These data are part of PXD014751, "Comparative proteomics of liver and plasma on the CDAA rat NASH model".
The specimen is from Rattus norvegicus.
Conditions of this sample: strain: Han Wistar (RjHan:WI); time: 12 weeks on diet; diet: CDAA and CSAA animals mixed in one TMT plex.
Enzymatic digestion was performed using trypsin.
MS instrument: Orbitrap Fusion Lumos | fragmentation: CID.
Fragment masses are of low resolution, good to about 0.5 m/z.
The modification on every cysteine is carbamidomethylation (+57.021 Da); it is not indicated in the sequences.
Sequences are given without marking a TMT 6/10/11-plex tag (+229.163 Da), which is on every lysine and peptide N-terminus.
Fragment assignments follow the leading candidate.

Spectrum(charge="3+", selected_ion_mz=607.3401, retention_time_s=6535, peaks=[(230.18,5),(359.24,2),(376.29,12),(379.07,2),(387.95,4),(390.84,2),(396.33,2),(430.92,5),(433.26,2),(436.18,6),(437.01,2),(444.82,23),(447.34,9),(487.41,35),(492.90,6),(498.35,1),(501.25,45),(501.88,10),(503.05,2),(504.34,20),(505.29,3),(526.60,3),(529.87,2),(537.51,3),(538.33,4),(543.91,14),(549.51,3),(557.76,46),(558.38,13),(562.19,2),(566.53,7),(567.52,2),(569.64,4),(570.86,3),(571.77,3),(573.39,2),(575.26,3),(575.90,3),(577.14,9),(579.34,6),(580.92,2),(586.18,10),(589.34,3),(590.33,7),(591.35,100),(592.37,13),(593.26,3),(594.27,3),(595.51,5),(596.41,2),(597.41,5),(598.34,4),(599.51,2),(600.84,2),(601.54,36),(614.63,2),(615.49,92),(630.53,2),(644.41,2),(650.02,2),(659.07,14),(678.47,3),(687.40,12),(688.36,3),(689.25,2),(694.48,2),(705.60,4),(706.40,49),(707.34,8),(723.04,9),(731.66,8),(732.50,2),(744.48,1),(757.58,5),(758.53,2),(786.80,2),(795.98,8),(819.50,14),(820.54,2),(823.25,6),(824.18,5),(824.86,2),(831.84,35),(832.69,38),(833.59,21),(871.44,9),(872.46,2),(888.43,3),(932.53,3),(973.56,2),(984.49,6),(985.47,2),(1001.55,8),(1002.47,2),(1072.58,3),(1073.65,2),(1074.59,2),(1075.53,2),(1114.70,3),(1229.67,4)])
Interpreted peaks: 376.29 (y1), 444.82 (b5^2), 447.34 (y2), 487.41 (a2), 501.25 (b6^2), 504.34 (y3), 505.29 (y3 M+1), 557.76 (b7^2), 591.35 (y4), 592.37 (y4 M+1), 597.41 (b3-NH3), 601.54 (p-H2O^3), 615.49 (b8^2), 659.07 (b9^2), 687.40 (b10^2), 706.40 (y5), 707.34 (y5 M+1), 723.04 (b11^2), 731.66 (y11^2), 819.50 (y6), 820.54 (y6 M+1), 871.44 (b5-NH3), 872.46 (b5-NH3 M+1), 888.43 (b5), 932.53 (y7), 984.49 (b6-NH3), 985.47 (b6-NH3 M+1), 1001.55 (b6), 1002.47 (b6 M+1), 1114.70 (b7), 1229.67 (b8)
Suggested sequence: ERVCNLIDSGAK
Reliability: 99%
Modifications: only the fixed ones; Elemental formula: C71[13C]8H136N20[15N]2O24S; Theoretical neutral mass: 1819.0028 Da; Precursor error: -2.4 ppm; Matched intensity: 64%; Bonds covered: 8 of 11; From protein: Methylmalonate-semialdehyde/malonate-semialdehyde dehydrogenase [acylating], mitochondrial (Aldh6a1, Q02253); Position in protein: 365-376; Species: Rattus norvegicus; Neutral mass: 1818.998 Da; Residues whose order the peaks leave open: R2-N5